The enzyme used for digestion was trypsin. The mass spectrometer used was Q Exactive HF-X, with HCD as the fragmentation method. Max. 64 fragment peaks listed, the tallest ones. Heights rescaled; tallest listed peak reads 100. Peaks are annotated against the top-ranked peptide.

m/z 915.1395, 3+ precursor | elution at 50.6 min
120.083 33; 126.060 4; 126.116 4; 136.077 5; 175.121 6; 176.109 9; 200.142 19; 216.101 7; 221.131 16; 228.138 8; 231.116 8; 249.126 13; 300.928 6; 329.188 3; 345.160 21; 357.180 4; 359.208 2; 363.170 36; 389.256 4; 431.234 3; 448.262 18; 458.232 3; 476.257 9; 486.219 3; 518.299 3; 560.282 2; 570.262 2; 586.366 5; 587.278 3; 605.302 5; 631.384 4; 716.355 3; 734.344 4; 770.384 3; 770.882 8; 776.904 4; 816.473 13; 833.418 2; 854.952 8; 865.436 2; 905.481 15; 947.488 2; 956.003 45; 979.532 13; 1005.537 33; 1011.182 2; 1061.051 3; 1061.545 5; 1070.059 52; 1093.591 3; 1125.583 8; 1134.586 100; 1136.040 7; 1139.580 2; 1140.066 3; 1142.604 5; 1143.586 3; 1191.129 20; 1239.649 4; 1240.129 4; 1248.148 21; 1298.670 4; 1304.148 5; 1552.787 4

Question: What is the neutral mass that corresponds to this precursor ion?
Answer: In daltons, 2742.397, from (m/z − 1.00728) × 3.

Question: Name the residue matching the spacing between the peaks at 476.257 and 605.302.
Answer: The observed gap, 129.045, agrees with the residue mass of glutamate (E), 129.043.

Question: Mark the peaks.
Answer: {"175.121": "y1", "389.256": "y3", "518.299": "y4", "631.384": "y5", "816.473": "y7", "979.532": "y8", "1142.604": "y9", "1552.787": "y13", "776.904": "y13(2+)", "854.952": "y14(2+)", "905.481": "y15(2+)", "956.003": "y16(2+)", "1005.537": "y17(2+)", "1070.059": "y18(2+)", "1134.586": "y19(2+)", "1191.129": "y20(2+)", "1248.148": "y21(2+)", "1298.670": "y22(2+)", "249.126": "b2", "363.170": "b3", "476.257": "b4", "605.302": "b5", "734.344": "b6", "833.418": "b7", "947.488": "y16-NH3(2+)", "1061.051": "y18-H2O(2+)", "1061.545": "y18-NH3(2+)", "1125.583": "y19-H2O(2+)", "231.116": "b2-H2O", "345.160": "b3-H2O", "221.131": "a2", "448.262": "a4", "200.142": "internal NI-CO", "216.101": "internal TN", "228.138": "internal NI", "329.188": "internal TNI", "357.180": "internal NIE", "359.208": "internal TTR", "458.232": "internal TNIE", "120.083": "immonium F", "136.077": "immonium Y"}

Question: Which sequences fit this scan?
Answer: FTNIEEVTTRPANQYYGQIETLR - confident

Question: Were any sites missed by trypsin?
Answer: The peptide contains none.

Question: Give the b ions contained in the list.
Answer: b2, b3, b4, b5, b6 and b7.